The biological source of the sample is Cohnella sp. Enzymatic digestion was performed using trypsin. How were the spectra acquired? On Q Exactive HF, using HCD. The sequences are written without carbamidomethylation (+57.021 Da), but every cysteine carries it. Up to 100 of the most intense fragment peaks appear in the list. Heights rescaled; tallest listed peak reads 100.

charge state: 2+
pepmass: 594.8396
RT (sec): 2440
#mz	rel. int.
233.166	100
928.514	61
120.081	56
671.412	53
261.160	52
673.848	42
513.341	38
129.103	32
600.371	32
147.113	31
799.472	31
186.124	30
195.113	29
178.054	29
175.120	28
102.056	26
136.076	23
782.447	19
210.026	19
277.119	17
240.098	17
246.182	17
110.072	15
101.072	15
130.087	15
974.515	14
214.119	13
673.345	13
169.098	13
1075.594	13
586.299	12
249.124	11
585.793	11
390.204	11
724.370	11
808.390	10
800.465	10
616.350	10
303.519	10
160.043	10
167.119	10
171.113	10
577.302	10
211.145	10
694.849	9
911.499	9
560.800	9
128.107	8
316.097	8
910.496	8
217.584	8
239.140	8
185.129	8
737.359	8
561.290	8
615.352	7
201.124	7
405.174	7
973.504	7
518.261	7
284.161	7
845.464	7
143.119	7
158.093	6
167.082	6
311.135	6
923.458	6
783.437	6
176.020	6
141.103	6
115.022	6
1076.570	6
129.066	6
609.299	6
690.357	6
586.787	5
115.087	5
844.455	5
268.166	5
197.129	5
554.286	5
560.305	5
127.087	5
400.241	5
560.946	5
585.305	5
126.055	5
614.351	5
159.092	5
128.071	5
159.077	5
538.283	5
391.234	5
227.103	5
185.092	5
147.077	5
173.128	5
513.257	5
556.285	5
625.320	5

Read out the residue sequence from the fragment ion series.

Neutral precursor mass: 1187.665 Da, from m/z 594.8396 at charge 2+.

Start at 19.018 (water plus a proton) and follow the y series from the C-terminus:
y1 147.113: +128.095 = K
y2 246.182: +99.069 = V
y? 513.341: +267.159 = a gap that this step does not resolve
y? 600.371: +87.030 = S
y? 671.412: +71.041 = A
y? 799.472: +128.060 = Q
y? 928.514: +129.042 = E
y? 1075.594: +147.080 = F
The gap from the last y ion to the whole peptide (MH+) is 113.08, which corresponds to L/I

Reading from the N-terminal end, the b series starts at a proton (1.007):
b2 261.160: +260.153 = a gap consistent with F + L/I
b3 390.204: +129.044 = E
b4 518.261: +128.057 = Q

Combined: LFEQAS[267.159]VK. These steps give only the mass of each gap. Leu and Ile weigh the same, so both are written L.

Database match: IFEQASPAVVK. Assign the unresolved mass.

Gap 267.159 -> PAV (267.158)
Total: 1187.655 Da calculated, 1187.665 Da from the precursor.

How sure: near certain
Matched peaks: 147.113 (y(1)); 246.182 (y(2)); 513.341 (y(5)); 600.371 (y(6)); 671.412 (y(7)); 799.472 (y(8)); 400.241 (y(8) 2+); 928.514 (y(9)); 1075.594 (y(10)); 261.160 (b(2)); 390.204 (b(3)); 518.261 (b(4)); 129.103 (y(1)-H2O); 130.087 (y(1)-NH3); 782.447 (y(8)-NH3); 391.234 (y(8)-H2O 2+); 910.496 (y(9)-H2O); 911.499 (y(9)-NH3); 233.166 (a(2)); 141.103 (int(PA-CO)); 143.119 (int(AV-CO)); 159.077 (int(AS)); 167.082 (int(SP-H2O)); 169.098 (int(PA)); 171.113 (int(AV)); 185.092 (int(SP)); 249.124 (int(FE-CO)); 268.166 (int(PAV)); 277.119 (int(FE)); 101.072 (immonium Q); 102.056 (immonium E); 120.081 (immonium F)